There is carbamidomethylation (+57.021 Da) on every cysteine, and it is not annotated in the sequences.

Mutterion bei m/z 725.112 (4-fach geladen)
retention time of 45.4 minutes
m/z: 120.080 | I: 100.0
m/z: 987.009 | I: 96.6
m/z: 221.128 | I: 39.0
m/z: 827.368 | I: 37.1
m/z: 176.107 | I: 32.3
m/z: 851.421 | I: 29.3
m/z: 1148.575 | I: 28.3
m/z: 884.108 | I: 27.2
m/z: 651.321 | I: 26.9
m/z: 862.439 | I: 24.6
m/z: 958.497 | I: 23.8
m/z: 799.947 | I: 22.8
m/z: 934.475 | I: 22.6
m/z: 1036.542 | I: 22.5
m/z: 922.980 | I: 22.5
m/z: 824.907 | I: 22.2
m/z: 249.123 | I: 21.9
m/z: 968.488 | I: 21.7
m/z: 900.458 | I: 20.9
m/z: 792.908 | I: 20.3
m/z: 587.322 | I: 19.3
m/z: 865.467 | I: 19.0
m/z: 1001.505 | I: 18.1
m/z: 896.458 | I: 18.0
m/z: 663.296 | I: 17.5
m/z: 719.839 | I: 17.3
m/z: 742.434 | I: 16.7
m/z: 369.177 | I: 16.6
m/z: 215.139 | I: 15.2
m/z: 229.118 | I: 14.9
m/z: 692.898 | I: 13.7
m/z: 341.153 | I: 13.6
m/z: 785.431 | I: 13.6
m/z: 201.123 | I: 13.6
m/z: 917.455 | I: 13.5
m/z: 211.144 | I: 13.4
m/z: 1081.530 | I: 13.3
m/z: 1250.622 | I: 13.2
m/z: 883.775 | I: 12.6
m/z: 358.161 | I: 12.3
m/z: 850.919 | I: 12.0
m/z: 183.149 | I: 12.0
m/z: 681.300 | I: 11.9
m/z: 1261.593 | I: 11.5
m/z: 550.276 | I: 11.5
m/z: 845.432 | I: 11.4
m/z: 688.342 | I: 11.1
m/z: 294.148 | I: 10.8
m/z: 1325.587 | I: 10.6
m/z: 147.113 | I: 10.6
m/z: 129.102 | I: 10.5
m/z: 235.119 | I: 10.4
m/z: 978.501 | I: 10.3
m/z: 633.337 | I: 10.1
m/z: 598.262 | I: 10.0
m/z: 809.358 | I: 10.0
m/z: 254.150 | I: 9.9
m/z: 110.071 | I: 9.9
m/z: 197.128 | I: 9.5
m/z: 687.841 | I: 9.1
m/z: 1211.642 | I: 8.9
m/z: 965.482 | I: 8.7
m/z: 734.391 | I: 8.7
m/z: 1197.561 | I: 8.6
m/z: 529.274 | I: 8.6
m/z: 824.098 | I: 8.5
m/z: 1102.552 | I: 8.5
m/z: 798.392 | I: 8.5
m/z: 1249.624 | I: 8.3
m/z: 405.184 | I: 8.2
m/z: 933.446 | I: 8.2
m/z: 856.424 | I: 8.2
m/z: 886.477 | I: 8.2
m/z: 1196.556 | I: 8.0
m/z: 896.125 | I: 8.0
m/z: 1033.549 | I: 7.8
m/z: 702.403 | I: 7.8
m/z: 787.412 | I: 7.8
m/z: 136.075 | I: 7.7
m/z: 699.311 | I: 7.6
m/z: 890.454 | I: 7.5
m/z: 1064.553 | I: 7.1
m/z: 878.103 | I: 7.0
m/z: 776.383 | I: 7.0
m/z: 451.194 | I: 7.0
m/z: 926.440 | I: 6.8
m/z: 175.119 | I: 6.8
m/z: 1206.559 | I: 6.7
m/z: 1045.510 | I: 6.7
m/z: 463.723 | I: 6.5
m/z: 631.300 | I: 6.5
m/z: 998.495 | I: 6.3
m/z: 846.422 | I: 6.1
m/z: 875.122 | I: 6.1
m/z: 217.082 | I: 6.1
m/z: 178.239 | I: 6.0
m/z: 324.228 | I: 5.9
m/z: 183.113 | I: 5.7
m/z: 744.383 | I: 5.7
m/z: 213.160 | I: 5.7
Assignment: FTDIRPGFVDTPLLSESSHFPM(+15.99)LM(+15.99)K (0.99)
Modifications: oxidation on M22 and oxidation on M24
Elemental formula: C131H201N31O39S2
Calculated mass: 2896.4139 Da
Explained intensity: 39%
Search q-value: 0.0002
Neutral mass: 2896.419 Da
Peak annotations:
ion	m/z
imm(H)	110.071
imm(F)	120.080
y1-H2O	129.102
y1	147.113
a2	221.128
b2	249.123
y2	294.148
int(PLL)	324.228
y14^3	550.276
y5-CH4SO	587.322
y11-CH4SO^2	631.300
b5	633.337
y5	651.321
y11^2	663.296
y12-CH4SO^2	687.841
y24^4	688.342
y12^2	719.839
y6-CH4SO	734.391
y13-CH4SO^2	744.383
y13^2	776.383
b7	787.412
y14-CH4SO^2	792.908
y6	798.392
y14^2	824.907
y22^3	845.432
y23^3	883.775
y23^3 M+1	884.108
y24^3	917.455
b8	934.475
b9	1033.549
y9-CH4SO	1045.510
b10	1148.575
b11	1249.624
y11-CH4SO	1261.593
y11	1325.587
Likely co-fragmented peptide: HPSEFTQVGADMDVIVLEIDKENRR, 4+, precursor 725.37. Ions: y1 175.119, b2 235.119, b4 451.194, b5 598.262, b6 699.311, y5 702.403, b7 827.368, b8 926.440

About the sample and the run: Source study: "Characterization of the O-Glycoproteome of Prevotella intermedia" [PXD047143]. Species of origin: Prevotella intermedia ATCC 25611 = DSM 20706. The sample: strain: ATCC 25611. Enzymatic digestion was performed using trypsin. Mass spectrometer Orbitrap Fusion Lumos, fragmentation HCD.